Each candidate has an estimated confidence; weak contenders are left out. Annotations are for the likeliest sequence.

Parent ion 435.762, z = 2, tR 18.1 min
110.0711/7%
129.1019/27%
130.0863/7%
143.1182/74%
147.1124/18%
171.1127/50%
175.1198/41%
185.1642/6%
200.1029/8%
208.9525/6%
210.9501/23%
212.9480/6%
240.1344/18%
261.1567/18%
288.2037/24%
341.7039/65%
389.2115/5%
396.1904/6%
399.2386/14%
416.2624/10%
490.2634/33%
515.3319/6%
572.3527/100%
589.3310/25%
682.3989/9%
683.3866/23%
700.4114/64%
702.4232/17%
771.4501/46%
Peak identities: 143.1182 a2, 171.1127 b2, 175.1198 y1, 200.1029 int(AQ), 288.2037 y2, 399.2386 y3-NH3, 416.2624 y3, 515.3319 y4, 572.3527 y5, 683.3866 y6-NH3, 700.4114 y6, 771.4501 y7
Sequence: VAQGVQLR - 0.99
Explained intensity: 61%
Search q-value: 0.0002
Protein's organism: Canis lupus

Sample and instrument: The specimen is from Canis lupus familiaris. Recorded for this sample: strain: MDCK; material: small extracellular vesicles (100,000 g pellet) from conditioned medium; medium: culture medium without fetal bovine serum. Enzyme used for proteolysis: trypsin. The instrument used was Q Exactive.